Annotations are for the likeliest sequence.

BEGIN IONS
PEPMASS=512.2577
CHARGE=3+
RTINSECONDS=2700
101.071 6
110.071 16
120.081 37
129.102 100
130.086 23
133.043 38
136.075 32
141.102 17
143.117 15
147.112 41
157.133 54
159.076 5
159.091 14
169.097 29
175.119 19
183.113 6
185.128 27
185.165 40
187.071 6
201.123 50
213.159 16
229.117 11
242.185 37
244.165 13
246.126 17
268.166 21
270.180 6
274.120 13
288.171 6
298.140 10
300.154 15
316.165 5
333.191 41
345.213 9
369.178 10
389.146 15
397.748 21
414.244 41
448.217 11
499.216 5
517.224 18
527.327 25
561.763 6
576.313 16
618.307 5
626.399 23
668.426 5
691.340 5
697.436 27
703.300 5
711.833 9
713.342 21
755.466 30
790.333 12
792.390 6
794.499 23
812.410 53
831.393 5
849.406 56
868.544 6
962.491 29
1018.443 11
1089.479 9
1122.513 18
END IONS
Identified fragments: {"129.102": "y1-H2O", "849.406": "y7", "157.133": "a2", "147.112": "y1", "333.191": "y2", "133.043": "imm. C(cam)", "962.491": "y8", "185.128": "b2", "130.086": "y1-NH3", "1122.513": "y9", "576.313": "y4", "300.154": "b3", "389.146": "internal-DLC[Carbamidomethyl]", "159.091": "imm. W", "448.217": "y3", "561.763": "y9^2+", "792.390": "y6", "316.165": "y2-NH3", "618.307": "y10^2+", "831.393": "y7-H2O", "691.340": "y5"}
Proposed peptides:
#1 IADLC[Carbamidomethyl]LGTDKDWK (prob. 99%)
Molecular formula: C67H107N17O22S; Precursor mass error: +1.0 ppm; Backbone bonds with an ion: 11 of 12; From protein: Unconventional myosin-VIIb (Myo7b, Q99MZ6); Residues: 727-739; Protein's organism: Mus musculus; Specificity: one end was not made by the enzyme

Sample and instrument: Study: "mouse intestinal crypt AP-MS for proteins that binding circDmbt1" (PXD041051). The analysed material came from Mus musculus. The sample: material: intestinal crypt protein extract; treatment: circDmbt1 RNA probe pull-down; extract: biotin RNA probe pull-down eluate. Enzyme used for proteolysis: trypsin. Instrument: Q Exactive (fragmentation by HCD).